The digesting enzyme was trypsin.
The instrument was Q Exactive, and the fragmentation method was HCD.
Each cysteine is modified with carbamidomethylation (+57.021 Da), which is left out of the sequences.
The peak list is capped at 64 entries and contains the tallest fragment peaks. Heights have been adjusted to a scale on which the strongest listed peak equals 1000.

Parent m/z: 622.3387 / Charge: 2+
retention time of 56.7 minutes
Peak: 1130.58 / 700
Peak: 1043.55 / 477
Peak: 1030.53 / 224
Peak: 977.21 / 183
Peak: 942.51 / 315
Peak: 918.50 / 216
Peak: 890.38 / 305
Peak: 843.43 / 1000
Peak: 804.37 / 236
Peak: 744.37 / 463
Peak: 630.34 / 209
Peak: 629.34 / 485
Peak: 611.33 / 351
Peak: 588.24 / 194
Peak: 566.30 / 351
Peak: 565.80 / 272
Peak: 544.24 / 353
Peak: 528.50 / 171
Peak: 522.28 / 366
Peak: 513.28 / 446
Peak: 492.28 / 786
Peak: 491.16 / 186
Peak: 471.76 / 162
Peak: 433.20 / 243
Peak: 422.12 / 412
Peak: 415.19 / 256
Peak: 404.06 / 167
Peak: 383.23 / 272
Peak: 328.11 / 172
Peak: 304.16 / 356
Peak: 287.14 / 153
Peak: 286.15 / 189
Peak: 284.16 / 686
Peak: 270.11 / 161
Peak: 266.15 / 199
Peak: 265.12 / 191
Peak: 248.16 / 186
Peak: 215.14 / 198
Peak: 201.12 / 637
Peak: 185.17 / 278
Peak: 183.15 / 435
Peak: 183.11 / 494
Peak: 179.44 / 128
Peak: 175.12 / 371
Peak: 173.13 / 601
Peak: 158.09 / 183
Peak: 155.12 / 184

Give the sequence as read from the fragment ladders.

Since the precursor at m/z 622.3387 has charge 2+, its neutral mass is 1242.663 Da.

Reading the y ions from the C-terminus, with water plus a proton (19.018) as the start:
y2 248.16: +229.14 = tentatively K + T, order unknown
y4 492.28: +244.12 = tentatively F + P, or L/I + M, order unknown
y5 629.34: +137.06 = H
y6 744.37: +115.03 = D
y7 843.43: +99.06 = V
y8 942.51: +99.08 = V
y9 1043.55: +101.04 = T
y10 1130.58: +87.03 = S
Mass difference, last y ion to MH+: 113.09 = L/I

Reading, N- to C-terminus: LSTVVDH<gap 244.12><gap 229.14> (unresolved stretches are given as masses). I and L are not distinguished.

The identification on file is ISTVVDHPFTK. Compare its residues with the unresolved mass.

PF accounts for the 244.12 gap (calc. 244.121).
TK accounts for the 229.14 gap (calc. 229.143).
The peptide's calculated mass is 1242.661 Da.

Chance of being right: 0.99
Assignments: y2 248.16, y4 492.28, y5 629.34, y6 744.37, y7 843.43, y8 942.51, y8(2+) 471.76, y9 1043.55, y9(2+) 522.28, y10 1130.58, y10(2+) 565.80, b2 201.12, y5-H2O 611.33, y9-H2O(2+) 513.28, b2-H2O 183.11, b3-H2O 284.16, b4-H2O 383.23, a2 173.13